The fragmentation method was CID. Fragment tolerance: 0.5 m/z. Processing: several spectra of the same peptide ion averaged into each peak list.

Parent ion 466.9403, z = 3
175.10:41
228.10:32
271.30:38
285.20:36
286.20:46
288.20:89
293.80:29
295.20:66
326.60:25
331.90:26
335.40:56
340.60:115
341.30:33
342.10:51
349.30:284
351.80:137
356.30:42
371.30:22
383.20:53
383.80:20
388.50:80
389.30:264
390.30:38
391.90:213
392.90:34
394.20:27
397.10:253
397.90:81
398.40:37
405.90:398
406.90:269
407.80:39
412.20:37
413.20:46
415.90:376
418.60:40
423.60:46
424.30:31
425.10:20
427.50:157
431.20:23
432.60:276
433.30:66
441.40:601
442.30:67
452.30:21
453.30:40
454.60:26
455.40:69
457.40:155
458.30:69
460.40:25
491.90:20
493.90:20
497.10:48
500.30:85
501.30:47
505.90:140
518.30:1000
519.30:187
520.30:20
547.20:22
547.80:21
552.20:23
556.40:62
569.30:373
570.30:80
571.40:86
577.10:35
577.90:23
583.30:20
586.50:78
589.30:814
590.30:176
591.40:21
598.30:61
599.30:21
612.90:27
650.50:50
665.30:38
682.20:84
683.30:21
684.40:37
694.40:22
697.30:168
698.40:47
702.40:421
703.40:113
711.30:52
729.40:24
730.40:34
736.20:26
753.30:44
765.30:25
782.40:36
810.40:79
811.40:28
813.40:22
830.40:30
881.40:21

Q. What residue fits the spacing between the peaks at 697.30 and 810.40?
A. The observed gap, 113.10, agrees with the residue mass of leucine or isoleucine (L/I), 113.08.

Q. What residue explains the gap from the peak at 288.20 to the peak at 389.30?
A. The observed gap, 101.10, agrees with the residue mass of threonine (T), 101.05.

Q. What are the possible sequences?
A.
1. VKNAGVQLAETLR, near certain, 99%

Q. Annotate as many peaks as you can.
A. 518.30 y4, 589.30 y5, 441.40 b9++, 702.40 y6, 405.90 b8++, 415.90 y7++, 569.30 b6, 349.30 b7++, 389.30 y3, 519.30 y4 M+1, 590.30 y5 M+1, 697.30 b7, 505.90 b10++, 351.80 y6++, 703.40 y6 M+1, 288.20 y2, 571.40 y5-H2O, 500.30 y4-H2O, 570.30 b6 M+1, 810.40 b8, 698.40 b7 M+1, 413.20 b4, 175.10 y1, 390.30 y3 M+1, 228.10 b2, 830.40 y7, 811.40 b8 M+1

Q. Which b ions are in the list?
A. b2, b4, b6, b7, b8, b9 and b10.

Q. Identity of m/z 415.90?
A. What appears at m/z 415.90 is y7++, namely the last 7 residues (QLAETLR), charge 2+.

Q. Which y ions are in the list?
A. y1, y2, y3, y4, y5, y6 and y7.